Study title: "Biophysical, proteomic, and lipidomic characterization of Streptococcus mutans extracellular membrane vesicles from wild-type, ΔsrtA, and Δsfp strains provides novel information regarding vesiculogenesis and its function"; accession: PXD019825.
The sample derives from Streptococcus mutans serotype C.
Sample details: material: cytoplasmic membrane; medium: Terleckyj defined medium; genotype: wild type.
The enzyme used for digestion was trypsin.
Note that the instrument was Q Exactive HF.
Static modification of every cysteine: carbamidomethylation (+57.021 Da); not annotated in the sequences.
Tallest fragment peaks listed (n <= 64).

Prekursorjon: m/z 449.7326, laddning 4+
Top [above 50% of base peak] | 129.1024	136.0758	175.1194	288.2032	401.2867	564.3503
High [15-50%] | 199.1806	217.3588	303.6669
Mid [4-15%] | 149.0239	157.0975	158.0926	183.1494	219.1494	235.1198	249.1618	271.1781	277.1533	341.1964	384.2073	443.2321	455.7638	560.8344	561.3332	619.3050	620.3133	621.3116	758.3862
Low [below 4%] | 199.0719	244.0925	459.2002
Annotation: 175.1194: y1 +R, 288.2032: y2 +I, 401.2867: y3 +L, 564.3503: y4 +Y, 384.2073: b3 +VFH, 158.0926: y1-NH3, 271.1781: y2-NH3, 219.1494: a2, 244.0925: internal EN, 249.1618: internal YL-CO, 277.1533: internal YL, 136.0758: Imm-Y
Top candidate: VFHEKYENNAYLIR
Match confidence: good, 90%
Mods: none; Formula: C83H122N22O23; Share of listed intensity explained: 65%; Bond coverage: 5 of 13; Neutral mass: 1794.901 Da; Stretches of unproven order: V1-H3, E4-A10